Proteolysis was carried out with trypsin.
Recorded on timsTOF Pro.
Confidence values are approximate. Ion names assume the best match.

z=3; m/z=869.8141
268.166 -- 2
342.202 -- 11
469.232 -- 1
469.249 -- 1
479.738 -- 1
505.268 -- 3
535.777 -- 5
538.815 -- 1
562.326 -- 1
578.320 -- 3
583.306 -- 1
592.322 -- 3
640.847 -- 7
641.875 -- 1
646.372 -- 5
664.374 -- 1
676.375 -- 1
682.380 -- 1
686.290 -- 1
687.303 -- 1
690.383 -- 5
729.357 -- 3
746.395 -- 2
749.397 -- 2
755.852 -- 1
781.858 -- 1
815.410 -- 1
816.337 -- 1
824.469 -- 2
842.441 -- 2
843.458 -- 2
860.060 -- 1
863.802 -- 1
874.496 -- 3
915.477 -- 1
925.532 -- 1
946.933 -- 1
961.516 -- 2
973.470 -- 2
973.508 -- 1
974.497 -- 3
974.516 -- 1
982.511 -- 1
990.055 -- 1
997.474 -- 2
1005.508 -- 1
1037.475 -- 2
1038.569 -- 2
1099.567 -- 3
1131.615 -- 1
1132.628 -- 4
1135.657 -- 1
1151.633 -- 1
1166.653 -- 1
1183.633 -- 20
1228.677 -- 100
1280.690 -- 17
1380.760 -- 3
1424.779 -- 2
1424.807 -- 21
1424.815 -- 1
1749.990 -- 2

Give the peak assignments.
646.372 [y(6)] | 874.496 [y(8) +LD] | 961.516 [y(9) +S] | 1131.615 [y(11) +GL] | 1228.677 [y(12) +P] | 664.374 [y(13)++ +V] | 1424.807 [y(14) +P] | 342.202 [b(3) +DLL] | 505.268 [b(4) +Y] | 973.508 [b(8)] | 535.777 [b(9)++ +P] | 1183.633 [b(10) +L] | 592.322 [b(10)++] | 1280.690 [b(11) +P] | 640.847 [b(11)++] | 690.383 [b(12)++ +V] | 1166.653 [b(22)++] | 583.306 [b(10)-H2O++] | 863.802 [parent-H2O+++] | 268.166 [PGL internal] | 974.516 [b(8) isotope]

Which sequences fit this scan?
DLLYKPNEPLPVPGLSLDGSILEK, probability 99%

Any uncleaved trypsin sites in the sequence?
Missed cleavages: none.